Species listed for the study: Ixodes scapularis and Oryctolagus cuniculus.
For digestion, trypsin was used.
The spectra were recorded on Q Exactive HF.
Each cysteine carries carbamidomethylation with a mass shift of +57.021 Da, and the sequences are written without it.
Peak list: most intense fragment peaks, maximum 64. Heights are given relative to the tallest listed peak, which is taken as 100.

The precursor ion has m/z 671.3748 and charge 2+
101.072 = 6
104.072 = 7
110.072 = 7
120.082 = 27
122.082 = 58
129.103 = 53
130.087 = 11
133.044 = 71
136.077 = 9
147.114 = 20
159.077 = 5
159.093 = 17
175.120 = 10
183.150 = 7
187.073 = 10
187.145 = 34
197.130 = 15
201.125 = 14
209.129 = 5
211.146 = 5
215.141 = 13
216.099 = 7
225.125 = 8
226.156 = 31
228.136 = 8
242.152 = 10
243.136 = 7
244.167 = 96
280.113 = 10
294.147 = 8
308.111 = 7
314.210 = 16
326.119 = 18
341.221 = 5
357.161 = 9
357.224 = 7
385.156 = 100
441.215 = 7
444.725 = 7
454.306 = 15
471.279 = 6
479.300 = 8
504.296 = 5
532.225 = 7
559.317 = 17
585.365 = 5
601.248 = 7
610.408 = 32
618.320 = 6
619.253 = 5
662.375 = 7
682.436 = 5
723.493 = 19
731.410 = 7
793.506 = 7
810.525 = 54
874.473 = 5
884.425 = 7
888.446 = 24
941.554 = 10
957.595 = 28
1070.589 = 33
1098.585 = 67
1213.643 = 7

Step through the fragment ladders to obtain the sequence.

The precursor is at m/z 671.3748, its charge is 2+, and its neutral mass is 1340.735 Da.

The y series goes from the C-terminus, and its starting value is water plus a proton (19.018):
y1 147.114: +128.096 = K
y2 244.167: +97.053 = P
y4 454.306: +210.139 = a gap (could be L/I + P, in either order)
y5 610.408: +156.102 = R
y6 723.493: +113.085 = L/I
y7 810.525: +87.032 = S
y8 957.595: +147.070 = F
Delta (MH+ - last y): 384.15 = an open gap

b series, reading in from the N-terminus, initial value a proton (1.007):
b? 225.125: +224.118 = an open gap
b? 385.156: +160.031 = C(+57.02)
b? 532.225: +147.069 = F
b? 619.253: +87.028 = S
b? 888.446: +269.193 = a gap (could be L/I + R, in either order)
b? 1098.585: +210.139 = a gap (could be L/I + P, in either order)
(MH+ - H2O) less the final b ion: 225.15 = a gap (could be K + P, in either order)

Partial sequence: {224.118}CFSLR{210.139}PK. L stands for leucine or isoleucine, which have the same mass.

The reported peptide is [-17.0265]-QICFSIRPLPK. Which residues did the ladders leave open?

The gap of 224.118 is [-17.0265]-QI, calculated 224.116.
The gap of 210.139 is PL, calculated 210.137.
Its calculated mass is 1340.727 Da, and the precursor gives 1340.735.

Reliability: high
Peak annotations: 101.072 = Imm-Q, 120.082 = Imm-F, 129.103 = y1-18, 130.087 = y1-17, 133.044 = Imm-C(cam), 147.114 = y1, 183.150 = int(PL-28), 197.130 = a2, 201.125 = int(SI), 211.146 = int(PL), 225.125 = b2, 226.156 = y2-18, 244.167 = y2, 280.113 = int(CF-28), 308.111 = int(CF), 357.161 = a3, 357.224 = int(SIR), 385.156 = b3, 444.725 = b7(2+), 454.306 = y4, 479.300 = y8(2+), 504.296 = int(FSIR), 532.225 = b4, 559.317 = y9(2+), 601.248 = b5-18, 610.408 = y5, 619.253 = b5, 662.375 = precursor-18(2+), 723.493 = y6, 793.506 = y7-17, 810.525 = y7, 888.446 = b7, 957.595 = y8, 1070.589 = a9, 1098.585 = b9